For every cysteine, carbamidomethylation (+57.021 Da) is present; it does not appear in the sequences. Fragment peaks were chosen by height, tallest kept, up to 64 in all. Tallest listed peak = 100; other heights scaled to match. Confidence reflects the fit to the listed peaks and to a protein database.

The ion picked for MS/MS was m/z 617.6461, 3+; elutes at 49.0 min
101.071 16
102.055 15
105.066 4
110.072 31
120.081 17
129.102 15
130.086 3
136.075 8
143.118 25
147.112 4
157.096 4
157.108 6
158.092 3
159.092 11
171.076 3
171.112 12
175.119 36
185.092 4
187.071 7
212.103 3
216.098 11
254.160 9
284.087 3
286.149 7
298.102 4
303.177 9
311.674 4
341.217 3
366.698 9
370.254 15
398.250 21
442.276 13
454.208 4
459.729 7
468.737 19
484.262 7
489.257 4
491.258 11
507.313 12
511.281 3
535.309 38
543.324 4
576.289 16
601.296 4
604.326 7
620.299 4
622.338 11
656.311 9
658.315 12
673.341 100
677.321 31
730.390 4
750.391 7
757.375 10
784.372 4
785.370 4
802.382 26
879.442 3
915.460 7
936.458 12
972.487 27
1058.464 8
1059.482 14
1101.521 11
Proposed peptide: RQLHSQEGIEPSWQR
Posterior probability: 99%
Elemental formula: C79H123N27O25; Mass error: -1.0 ppm; Bond coverage: 12 of 14; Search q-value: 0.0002; Measured neutral mass: 1849.916 Da; Stretches of unproven order: R1-L3
Fragment matches: 101.071 = Imm-Q; 102.055 = Imm-E; 110.072 = Imm-H; 143.118 = int GI-CO; 157.096 = int PS-CO; 157.108 = y1-H2O; 158.092 = y1-NH3; 159.092 = Imm-W; 171.112 = int GI; 175.119 = y1; 185.092 = int PS; 187.071 = int EG; 216.098 = int SQ; 286.149 = y2-NH3; 303.177 = y2; 311.674 = b5²⁺; 366.698 = b6-H2O²⁺; 370.254 = a3; 398.250 = b3; 459.729 = b8-H2O²⁺; 468.737 = b8²⁺; 489.257 = y3; 507.313 = a4; 535.309 = b4; 576.289 = y4; 604.326 = b5-H2O; 622.338 = b5; 656.311 = y5-NH3; 673.341 = y5; 750.391 = b6; 784.372 = y6-H2O; 802.382 = y6; 879.442 = b7; 915.460 = y7; 936.458 = b8; 972.487 = y8; 1101.521 = y9

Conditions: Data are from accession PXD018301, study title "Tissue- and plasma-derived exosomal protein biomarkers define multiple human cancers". Organisms in this study: Homo sapiens and Mus musculus. Recorded for this sample: strain: Pan02 (pancreatic cancer cell line); material: exosomes from cell culture supernatant; extract: sequential ultracentrifugation, tryptic digest. Proteins were subjected to digestion with trypsin. Peptides were fragmented with HCD.